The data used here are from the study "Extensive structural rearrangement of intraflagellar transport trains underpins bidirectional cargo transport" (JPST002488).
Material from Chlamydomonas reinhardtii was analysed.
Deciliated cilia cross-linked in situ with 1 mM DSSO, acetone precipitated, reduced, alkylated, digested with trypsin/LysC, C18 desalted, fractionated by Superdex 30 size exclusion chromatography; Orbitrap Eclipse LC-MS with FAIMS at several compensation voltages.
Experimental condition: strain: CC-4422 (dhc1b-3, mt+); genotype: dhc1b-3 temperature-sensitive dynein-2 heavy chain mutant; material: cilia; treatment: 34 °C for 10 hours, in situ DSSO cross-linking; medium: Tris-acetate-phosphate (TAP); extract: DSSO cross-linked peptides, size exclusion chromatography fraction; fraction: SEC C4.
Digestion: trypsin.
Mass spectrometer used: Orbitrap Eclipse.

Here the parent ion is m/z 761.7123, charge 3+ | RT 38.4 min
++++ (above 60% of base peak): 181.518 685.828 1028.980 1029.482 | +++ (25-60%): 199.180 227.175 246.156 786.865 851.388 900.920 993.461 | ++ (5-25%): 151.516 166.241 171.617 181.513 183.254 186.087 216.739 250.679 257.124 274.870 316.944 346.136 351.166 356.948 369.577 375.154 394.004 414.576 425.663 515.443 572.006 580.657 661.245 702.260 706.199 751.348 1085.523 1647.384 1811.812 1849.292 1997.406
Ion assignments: 246.16 = y2 | 685.83 = y13(2+) | 751.35 = y14(2+) | 786.87 = y15(2+) | 851.39 = y16(2+) | 900.92 = y17(2+) | 993.46 = y19(2+) | 1028.98 = y20(2+) | 1085.52 = y21(2+) | 227.18 = b2 | 199.18 = a2 | 186.09 = int(GQ) | 257.12 = int(AGQ) | 1029.48 = y20(2+) 13C
First choice: LLAGQVEAMPPRPASADMSDAR
Probability: 0.90
Elemental formula: C95H159N29O32S2; Matched intensity: 58%; Backbone bonds with an ion: 9 of 21; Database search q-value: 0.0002